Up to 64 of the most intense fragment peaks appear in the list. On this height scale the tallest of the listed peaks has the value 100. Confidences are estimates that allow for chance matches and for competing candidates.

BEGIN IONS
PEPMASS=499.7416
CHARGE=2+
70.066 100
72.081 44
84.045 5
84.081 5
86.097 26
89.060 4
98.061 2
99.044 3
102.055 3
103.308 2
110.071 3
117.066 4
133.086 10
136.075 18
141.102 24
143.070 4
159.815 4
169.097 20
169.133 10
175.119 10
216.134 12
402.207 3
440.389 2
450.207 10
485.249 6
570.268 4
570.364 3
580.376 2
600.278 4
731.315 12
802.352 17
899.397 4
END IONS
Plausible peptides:
#1 VPAMDFYR (firm)
Modifications: none
Monoisotopic mass: 997.4691 Da
Precursor error: -0.5 ppm
Intensity explained: 73%
Bonds covered: 6 of 7
From protein: Receptor-type tyrosine-protein phosphatase N2 (PTPRN2, Q92932)
Residues: 64-71
Neutral mass: 997.469 Da
Residues whose order the peaks leave open: F6-Y7
Annotation: {"175.12": "y1", "485.25": "y3", "600.28": "y4", "731.32": "y5", "802.35": "y6", "899.40": "y7", "450.21": "y7²⁺", "169.13": "a2", "141.10": "internal PA-CO", "169.10": "internal PA", "70.07": "Imm-P", "72.08": "Imm-V", "136.08": "Imm-Y"}

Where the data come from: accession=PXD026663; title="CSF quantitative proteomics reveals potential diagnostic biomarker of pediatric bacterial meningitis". The sample under study is from Homo sapiens. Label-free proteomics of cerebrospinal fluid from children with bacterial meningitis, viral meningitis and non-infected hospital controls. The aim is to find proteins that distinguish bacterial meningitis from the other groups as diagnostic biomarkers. Experimental condition: material: cerebrospinal fluid. Proteolysis: trypsin. Mass spectrometer: Q Exactive. Processing: isotope clusters collapsed and converted to charge 1; other peaks left as measured.